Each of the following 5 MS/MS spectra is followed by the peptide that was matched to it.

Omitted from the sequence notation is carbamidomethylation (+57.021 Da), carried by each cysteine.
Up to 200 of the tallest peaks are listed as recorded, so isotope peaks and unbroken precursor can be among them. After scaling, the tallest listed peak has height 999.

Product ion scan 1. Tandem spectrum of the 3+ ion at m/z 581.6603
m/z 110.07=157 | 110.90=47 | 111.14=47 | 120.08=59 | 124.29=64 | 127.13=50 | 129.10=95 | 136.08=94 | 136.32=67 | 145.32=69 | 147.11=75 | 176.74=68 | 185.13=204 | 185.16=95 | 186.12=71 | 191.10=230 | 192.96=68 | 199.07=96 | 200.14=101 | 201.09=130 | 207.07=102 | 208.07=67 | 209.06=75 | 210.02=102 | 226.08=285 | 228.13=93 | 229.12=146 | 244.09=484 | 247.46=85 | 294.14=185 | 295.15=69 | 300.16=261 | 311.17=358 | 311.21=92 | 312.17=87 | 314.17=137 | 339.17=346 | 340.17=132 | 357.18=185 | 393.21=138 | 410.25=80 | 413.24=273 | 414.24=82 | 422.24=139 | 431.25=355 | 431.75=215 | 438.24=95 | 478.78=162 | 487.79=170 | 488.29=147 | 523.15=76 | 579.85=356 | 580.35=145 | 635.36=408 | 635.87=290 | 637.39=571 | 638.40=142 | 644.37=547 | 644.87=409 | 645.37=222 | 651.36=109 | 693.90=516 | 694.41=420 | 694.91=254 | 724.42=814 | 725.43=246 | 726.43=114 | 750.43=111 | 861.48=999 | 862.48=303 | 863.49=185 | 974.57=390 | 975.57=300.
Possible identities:
1) ENIVEAIIHSPELIR[Label:13C(6)15N(4)] (0.99)
Calculated mass: 1741.9602 Da
Stretches of unproven order: E1-N2, A6-I7, P11-I14
Marked peaks: 110.07: immonium H, 185.13: y1, 200.14: internal NI-28, 201.09: internal EA, 226.08: b2-18, 228.13: internal NI, 229.12: internal VE, 244.09: b2, 300.16: internal VEA, 314.17: internal EAI, 339.17: b3-18, 340.17: b3-18 M+1, 357.18: b3, 413.24: internal IVEA, 422.24: y7-18(2+), 431.25: y7(2+), 431.75: y7(2+) M+1, 438.24: b4-18, 478.78: y8-18(2+), 487.79: y8(2+), 488.29: y8(2+) M+1, 579.85: y10(2+), 580.35: y10(2+) M+1, 635.36: y11-18(2+), 635.87: y11-18(2+) M+1, 637.39: y5, 638.40: y5 M+1, 644.37: y11(2+), 644.87: y11(2+) M+1, 693.90: y12(2+), 694.41: y12(2+) M+1, 694.91: y12(2+) M+2, 724.42: y6, 725.43: y6 M+1, 726.43: y6 M+2, 861.48: y7, 862.48: y7 M+1, 863.49: y7 M+2, 974.57: y8, 975.57: y8 M+1

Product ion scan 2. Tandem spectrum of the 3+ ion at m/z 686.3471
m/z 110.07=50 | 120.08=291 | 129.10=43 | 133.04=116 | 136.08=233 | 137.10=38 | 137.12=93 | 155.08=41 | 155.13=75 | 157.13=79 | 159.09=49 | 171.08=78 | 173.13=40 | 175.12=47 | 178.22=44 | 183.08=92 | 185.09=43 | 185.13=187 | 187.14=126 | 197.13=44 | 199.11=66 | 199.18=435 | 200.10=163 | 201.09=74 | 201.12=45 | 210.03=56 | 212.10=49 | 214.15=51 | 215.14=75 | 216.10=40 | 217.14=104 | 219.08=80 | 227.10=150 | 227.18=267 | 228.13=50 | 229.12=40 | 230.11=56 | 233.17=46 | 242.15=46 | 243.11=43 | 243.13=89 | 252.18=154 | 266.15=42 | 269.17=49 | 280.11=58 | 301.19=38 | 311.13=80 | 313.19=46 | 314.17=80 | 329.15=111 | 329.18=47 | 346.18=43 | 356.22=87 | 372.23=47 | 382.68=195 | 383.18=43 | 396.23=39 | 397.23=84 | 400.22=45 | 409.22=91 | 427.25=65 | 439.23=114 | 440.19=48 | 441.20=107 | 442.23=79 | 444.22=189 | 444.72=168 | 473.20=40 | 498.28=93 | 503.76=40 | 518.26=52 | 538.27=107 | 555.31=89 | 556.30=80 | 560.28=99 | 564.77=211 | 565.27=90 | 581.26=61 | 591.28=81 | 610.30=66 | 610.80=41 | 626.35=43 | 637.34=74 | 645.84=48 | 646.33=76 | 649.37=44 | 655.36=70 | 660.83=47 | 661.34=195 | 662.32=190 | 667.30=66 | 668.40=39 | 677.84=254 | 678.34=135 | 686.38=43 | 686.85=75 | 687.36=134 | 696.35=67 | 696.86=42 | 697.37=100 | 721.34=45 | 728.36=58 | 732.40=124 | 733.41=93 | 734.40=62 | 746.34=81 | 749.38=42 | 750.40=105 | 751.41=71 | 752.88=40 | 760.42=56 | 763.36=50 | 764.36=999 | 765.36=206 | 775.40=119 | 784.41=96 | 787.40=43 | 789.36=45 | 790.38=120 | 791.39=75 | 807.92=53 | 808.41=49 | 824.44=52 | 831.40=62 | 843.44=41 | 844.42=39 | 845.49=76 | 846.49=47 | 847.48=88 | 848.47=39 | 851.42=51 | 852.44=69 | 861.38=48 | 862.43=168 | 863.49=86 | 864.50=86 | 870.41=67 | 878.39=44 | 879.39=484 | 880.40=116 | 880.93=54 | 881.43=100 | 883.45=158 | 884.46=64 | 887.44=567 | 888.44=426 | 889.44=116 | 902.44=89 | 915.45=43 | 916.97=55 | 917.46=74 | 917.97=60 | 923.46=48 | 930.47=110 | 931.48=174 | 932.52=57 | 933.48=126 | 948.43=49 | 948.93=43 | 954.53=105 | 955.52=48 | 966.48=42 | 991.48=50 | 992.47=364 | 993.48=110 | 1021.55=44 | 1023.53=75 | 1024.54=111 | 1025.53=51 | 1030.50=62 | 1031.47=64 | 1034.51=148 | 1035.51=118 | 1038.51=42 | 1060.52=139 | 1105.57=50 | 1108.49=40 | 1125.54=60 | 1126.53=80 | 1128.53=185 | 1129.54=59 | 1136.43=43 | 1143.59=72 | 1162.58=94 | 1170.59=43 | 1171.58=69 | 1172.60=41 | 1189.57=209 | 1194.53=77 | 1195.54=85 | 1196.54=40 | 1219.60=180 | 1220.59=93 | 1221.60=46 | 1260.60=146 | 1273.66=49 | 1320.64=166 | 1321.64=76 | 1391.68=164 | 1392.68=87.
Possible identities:
1) ITHSPLTICFPEYTGANK[Label:13C(6)15N(2)] (0.99)
Calculated mass: 2056.0179 Da
Stretches of unproven order: I1-T2, H3-S4, P5-L6, G15-A16
Marked peaks: 110.07: immonium H, 120.08: immonium F, 133.04: immonium C(cam), 136.08: immonium Y, 137.12: y1-18, 155.13: y1, 187.14: a2, 197.13: b2-18, 212.10: internal TGA-18, 215.14: b2, 230.11: internal TGA, 243.11: internal GAN, 269.17: y2, 397.23: y4, 439.23: b4, 444.22: y8(2+), 444.72: y8(2+) M+1, 498.28: y5, 649.37: b6, 661.34: y6, 732.40: b7-18, 733.41: b7-18 M+1, 750.40: b7, 790.38: y7, 791.39: y7 M+1, 844.42: y15-18(2+), 845.49: b8-18, 846.49: b8-18 M+1, 863.49: b8, 864.50: b8 M+1, 870.41: y8-17, 887.44: y8, 888.44: y8 M+1, 889.44: y8 M+2, 1023.53: b9, 1034.51: y9, 1170.59: b10, 1194.53: y10, 1195.54: y10 M+1, 1196.54: y10 M+2

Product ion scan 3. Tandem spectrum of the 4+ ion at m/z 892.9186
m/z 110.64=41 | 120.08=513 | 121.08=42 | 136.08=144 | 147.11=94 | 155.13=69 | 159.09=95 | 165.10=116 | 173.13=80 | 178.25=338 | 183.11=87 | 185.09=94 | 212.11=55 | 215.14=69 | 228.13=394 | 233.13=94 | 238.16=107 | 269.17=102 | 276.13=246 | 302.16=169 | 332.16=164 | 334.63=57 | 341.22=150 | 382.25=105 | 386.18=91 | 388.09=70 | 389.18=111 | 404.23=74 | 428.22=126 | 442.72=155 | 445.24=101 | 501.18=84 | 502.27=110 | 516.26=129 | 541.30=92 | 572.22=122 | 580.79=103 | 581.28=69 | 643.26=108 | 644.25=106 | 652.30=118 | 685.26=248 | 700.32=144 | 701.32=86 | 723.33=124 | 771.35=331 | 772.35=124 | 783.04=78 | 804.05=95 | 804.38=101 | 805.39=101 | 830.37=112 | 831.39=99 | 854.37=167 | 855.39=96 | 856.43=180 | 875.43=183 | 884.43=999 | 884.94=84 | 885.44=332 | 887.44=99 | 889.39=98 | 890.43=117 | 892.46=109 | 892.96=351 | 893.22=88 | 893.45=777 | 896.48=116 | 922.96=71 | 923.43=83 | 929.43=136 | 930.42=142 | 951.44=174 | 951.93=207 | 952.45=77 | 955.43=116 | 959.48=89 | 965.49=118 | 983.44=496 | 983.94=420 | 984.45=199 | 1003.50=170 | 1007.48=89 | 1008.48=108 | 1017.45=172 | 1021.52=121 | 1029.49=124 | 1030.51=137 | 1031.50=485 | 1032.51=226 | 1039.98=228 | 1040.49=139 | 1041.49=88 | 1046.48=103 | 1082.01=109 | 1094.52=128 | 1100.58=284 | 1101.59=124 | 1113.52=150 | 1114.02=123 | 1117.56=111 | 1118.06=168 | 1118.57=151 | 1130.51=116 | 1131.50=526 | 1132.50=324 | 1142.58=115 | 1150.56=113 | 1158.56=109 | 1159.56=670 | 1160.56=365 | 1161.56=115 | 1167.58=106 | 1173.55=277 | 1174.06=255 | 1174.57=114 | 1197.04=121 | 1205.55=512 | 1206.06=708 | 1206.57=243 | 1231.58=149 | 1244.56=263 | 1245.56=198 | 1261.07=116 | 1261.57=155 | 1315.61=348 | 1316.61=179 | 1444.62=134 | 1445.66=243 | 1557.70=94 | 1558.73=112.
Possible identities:
1) FR[Label:13C(6)15N(4)]CPEALFQPSFLGMESCGIHETTFNSIM[Oxidation]K[Label:13C(6)15N(2)] (0.99)
Calculated mass: 3567.6414 Da
Stretches of unproven order: F1-E5, P10-S11, G14-M15, E16-I20, T23-N26, S27-I28
Marked peaks: 120.08: immonium F, 121.08: immonium F M+1, 155.13: y1, 238.16: y2-64, 302.16: y2, 332.16: internal PSF, 386.18: b6(2+), 442.72: b7(2+), 445.24: internal PSFL, 502.27: y4, 516.26: b8(2+), 700.32: b5, 771.35: b6, 772.35: b6 M+1, 804.05: y21(3+), 884.43: b7, 885.44: b7 M+1, 887.44: b15-18(2+), 889.39: y15(2+), 951.93: b16-18(2+), 965.49: y8, 983.44: y17(2+), 983.94: y17(2+) M+1, 984.45: y17(2+) M+2, 1003.50: a8, 1031.50: b8, 1032.51: b8 M+1, 1039.98: y18(2+), 1094.52: y9, 1113.52: y19(2+), 1114.02: y19(2+) M+1, 1159.56: b9, 1160.56: b9 M+1, 1161.56: b9 M+2, 1173.55: y21-64(2+), 1174.06: y21-64(2+) M+1, 1174.57: y21-64(2+) M+2, 1197.04: y21-17(2+), 1205.55: y21(2+), 1206.06: y21(2+) M+1, 1206.57: y21(2+) M+2, 1231.58: y10, 1261.07: y22-17(2+), 1261.57: y22-17(2+) M+1

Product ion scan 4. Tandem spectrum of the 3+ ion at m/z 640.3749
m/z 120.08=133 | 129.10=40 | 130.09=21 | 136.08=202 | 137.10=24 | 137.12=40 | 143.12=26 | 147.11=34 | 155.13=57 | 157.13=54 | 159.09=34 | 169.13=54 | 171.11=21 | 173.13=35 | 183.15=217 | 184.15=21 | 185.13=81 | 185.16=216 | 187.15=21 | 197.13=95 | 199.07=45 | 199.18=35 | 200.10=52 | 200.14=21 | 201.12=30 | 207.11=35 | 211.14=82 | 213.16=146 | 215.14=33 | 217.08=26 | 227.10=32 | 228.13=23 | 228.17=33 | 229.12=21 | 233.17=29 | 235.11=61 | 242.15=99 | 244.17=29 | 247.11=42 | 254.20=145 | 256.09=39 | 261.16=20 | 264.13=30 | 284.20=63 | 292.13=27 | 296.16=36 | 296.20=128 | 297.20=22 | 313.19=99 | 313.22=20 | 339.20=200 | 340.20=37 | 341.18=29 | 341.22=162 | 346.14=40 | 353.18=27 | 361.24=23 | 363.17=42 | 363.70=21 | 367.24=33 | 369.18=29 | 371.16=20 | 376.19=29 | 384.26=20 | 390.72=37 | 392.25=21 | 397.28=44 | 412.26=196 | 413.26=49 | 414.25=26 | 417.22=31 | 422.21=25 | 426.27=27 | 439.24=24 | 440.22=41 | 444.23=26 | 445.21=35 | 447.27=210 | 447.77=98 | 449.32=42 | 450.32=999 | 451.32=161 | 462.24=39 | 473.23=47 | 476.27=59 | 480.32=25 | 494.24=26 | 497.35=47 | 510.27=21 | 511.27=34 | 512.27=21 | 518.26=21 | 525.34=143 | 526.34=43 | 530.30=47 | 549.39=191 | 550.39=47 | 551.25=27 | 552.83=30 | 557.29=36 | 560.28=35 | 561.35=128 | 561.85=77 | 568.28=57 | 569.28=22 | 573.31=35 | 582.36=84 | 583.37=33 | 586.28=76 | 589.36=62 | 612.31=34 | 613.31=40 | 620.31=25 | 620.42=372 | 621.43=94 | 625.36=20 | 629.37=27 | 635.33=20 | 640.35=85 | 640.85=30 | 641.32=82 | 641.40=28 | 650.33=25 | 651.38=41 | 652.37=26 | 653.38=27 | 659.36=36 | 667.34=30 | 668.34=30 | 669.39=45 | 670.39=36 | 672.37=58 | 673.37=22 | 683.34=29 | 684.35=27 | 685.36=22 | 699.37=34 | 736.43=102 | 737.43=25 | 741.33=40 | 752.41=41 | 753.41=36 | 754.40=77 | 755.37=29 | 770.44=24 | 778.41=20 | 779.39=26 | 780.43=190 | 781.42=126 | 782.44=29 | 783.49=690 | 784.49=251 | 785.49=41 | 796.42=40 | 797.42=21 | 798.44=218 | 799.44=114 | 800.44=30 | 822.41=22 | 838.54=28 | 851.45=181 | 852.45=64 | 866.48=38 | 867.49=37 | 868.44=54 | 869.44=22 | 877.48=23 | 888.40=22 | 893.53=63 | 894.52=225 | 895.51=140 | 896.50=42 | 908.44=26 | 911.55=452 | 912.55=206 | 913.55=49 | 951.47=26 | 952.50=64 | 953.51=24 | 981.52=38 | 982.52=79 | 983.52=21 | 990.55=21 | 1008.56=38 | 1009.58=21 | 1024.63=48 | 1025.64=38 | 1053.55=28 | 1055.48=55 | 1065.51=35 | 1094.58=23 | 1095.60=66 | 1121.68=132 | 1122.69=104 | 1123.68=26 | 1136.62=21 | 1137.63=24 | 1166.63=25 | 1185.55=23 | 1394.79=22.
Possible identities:
1) VLQALGSEPIQYAVPVVK[Label:13C(6)15N(2)] (0.99)
Calculated mass: 1918.1019 Da
Stretches of unproven order: V1-L2, P15-V16
Marked peaks: 136.08: immonium Y, 137.12: y1-18, 143.12: internal LG-28, 155.13: y1, 157.13: internal AL-28, 169.13: internal VP-28, 171.11: internal LG, 183.15: internal PI-28, 184.15: internal PI-28 M+1, 185.13: internal AL, 185.16: a2, 197.13: internal VP, 199.07: internal SE-18, 200.10: internal QA, 207.11: internal YA-28, 211.14: internal PI, 213.16: b2, 217.08: internal SE, 227.10: internal EP, 235.11: internal YA, 242.15: internal LQ, 254.20: y2, 264.13: internal QY-28, 292.13: internal QY, 296.20: internal VPV, 297.20: internal VPV M+1, 313.19: internal LQA, 313.22: a3, 339.20: internal PIQ, 340.20: internal PIQ M+1, 341.22: b3, 363.17: internal QYA, 367.24: internal AVPV, 371.16: internal GSEP, 384.26: a4, 392.25: y7(2+), 412.26: b4, 413.26: b4 M+1, 426.27: internal LQAL, 450.32: y4, 451.32: y4 M+1, 462.24: internal QYAV, 497.35: a5, 525.34: b5, 526.34: b5 M+1, 549.39: y5, 550.39: y5 M+1, 552.83: y10-17(2+), 561.35: y10(2+), 561.85: y10(2+) M+1, 582.36: b6, 583.37: b6 M+1, 620.42: y6, 621.43: y6 M+1, 641.40: a7, 651.38: b7-18, 652.37: b7-17, 669.39: b7, 672.37: internal PIQYAV, 673.37: internal PIQYAV M+1, 770.44: a8, 780.43: b8-18, 781.42: b8-18 M+1, 783.49: y7, 784.49: y7 M+1, 785.49: y7 M+2, 798.44: b8, 799.44: b8 M+1, 877.48: b9-18, 894.52: y8-17, 911.55: y8, 912.55: y8 M+1, 913.55: y8 M+2, 1024.63: y9, 1025.64: y9 M+1, 1121.68: y10, 1122.69: y10 M+1, 1123.68: y10 M+2, 1394.79: y13

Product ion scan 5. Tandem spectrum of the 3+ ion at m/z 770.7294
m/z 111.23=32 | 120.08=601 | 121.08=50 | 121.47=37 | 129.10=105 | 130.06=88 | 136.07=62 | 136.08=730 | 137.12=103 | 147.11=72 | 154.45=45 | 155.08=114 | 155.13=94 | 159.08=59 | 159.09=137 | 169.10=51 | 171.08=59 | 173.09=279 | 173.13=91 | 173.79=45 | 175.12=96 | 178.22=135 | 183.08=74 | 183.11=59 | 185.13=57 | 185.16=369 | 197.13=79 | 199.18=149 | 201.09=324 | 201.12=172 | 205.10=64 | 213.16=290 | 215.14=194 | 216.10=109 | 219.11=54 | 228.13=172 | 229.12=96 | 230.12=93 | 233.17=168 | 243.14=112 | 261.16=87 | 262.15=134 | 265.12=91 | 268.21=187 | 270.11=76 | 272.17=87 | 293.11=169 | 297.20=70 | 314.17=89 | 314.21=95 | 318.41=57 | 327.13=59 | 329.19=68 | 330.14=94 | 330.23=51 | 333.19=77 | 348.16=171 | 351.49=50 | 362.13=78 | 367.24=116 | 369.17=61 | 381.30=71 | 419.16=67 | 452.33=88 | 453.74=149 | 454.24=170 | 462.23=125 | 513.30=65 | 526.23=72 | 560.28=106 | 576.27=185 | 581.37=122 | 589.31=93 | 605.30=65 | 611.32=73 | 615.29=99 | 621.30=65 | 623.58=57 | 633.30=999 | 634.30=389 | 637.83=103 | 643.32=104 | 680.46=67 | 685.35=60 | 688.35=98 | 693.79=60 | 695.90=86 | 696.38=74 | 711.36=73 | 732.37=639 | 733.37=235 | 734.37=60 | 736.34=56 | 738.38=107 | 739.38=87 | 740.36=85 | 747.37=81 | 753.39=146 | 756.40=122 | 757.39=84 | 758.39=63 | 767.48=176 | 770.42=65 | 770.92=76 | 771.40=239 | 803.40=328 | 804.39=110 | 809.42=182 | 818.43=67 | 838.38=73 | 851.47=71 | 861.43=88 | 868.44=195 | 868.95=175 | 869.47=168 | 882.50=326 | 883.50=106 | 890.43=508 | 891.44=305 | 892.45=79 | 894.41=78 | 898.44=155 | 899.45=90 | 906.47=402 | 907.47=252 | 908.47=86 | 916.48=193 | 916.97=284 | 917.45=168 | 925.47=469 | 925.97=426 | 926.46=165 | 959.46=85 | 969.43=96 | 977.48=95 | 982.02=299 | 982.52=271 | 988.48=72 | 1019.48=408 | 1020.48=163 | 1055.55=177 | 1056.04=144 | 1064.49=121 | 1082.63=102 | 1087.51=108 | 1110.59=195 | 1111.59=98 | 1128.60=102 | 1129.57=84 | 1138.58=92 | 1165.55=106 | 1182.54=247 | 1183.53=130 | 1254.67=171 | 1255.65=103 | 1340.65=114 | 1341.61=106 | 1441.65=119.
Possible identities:
1) EAFLNTEDK[Label:13C(6)15N(2)]GDSLDSVEALIK[Label:13C(6)15N(2)] (0.99)
Calculated mass: 2309.1609 Da
Stretches of unproven order: E1-A2, T6-D8, G10-D11, S12-L13, S15-V16
Marked peaks: 120.08: immonium F, 121.08: immonium F M+1, 137.12: y1-18, 155.13: y1, 173.09: a2, 183.08: b2-18, 201.09: b2, 268.21: y2, 314.17: internal EAL, 330.14: b3-18, 348.16: b3, 381.30: y3, 452.33: y4, 581.37: y5, 695.90: y13(2+), 767.48: y7, 868.44: y16(2+), 868.95: y16(2+) M+1, 882.50: y8, 883.50: y8 M+1, 916.97: y17-17(2+), 925.47: y17(2+), 925.97: y17(2+) M+1, 982.02: y18(2+), 982.52: y18(2+) M+1, 1055.55: y19(2+), 1056.04: y19(2+) M+1, 1082.63: y10, 1254.67: y12

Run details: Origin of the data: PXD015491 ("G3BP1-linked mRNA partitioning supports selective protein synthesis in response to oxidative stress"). Sample source (organism): Homo sapiens. The study asks how the stress granule nucleator G3BP1 partitions mRNAs and proteins under arsenite-induced oxidative stress in prostate cancer PC-3 cells. For proteomics, APEX proximity labelling compared heavy SILAC cells expressing APEX-G3BP1 with light SILAC cells expressing empty APEX vector, with or without arsenite. Biotinylated proteins were pulled down with streptavidin and the light and heavy samples were mixed per run. Sample details: strain: PC-3; material: cells; extract: streptavidin pull-down of APEX-biotinylated proteins; silac mix: light empty-vector APEX control and heavy APEX-G3BP1. Digestion enzyme: trypsin. The fragmentation method was HCD, and the measurements were made on Orbitrap Fusion Lumos.